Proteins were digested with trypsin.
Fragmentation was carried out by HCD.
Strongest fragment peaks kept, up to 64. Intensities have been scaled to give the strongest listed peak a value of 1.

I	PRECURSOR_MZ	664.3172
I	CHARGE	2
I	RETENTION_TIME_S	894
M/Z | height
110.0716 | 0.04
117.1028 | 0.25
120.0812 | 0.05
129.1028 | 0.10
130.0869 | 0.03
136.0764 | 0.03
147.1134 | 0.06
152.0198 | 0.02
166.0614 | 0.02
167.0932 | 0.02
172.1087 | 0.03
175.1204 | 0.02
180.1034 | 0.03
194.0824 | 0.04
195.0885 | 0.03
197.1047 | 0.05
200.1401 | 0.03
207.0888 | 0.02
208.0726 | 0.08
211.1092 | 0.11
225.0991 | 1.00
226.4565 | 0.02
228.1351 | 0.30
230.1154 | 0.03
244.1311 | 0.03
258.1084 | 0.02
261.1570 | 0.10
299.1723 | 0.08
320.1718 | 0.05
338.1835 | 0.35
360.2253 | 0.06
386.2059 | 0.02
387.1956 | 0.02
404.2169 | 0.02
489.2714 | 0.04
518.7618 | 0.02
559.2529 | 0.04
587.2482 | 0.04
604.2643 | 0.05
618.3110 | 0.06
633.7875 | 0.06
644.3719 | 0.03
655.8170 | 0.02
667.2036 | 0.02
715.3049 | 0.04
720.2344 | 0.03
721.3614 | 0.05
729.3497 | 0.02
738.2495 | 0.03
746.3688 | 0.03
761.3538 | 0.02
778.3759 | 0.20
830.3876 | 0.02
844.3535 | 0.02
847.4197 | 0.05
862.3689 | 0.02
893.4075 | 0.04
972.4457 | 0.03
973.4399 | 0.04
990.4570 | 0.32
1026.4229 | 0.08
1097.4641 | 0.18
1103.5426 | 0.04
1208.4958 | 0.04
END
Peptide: SHIPDGPGYQEK
P(correct): 99%
Also possible: none close
Modifications: none
Elemental formula: C58H86N16O20
Error: -0.4 ppm
Bonds covered: 8 of 11
Ion assignments:
m/z 147.1134: y1
m/z 404.2169: y3
m/z 721.3614: y6
m/z 778.3759: y7
m/z 893.4075: y8
m/z 990.4570: y9
m/z 1103.5426: y10
m/z 225.0991: b2
m/z 338.1835: b3
m/z 761.3538: b8
m/z 129.1028: y1-H2O
m/z 130.0869: y1-NH3
m/z 386.2059: y3-H2O
m/z 972.4457: y9-H2O
m/z 207.0888: b2-H2O
m/z 320.1718: b3-H2O
m/z 197.1047: a2
m/z 230.1154: internal QE-CO
m/z 258.1084: internal QE
m/z 587.2482: internal PDGPGY
m/z 110.0716: imm(H)
m/z 136.0764: imm(Y)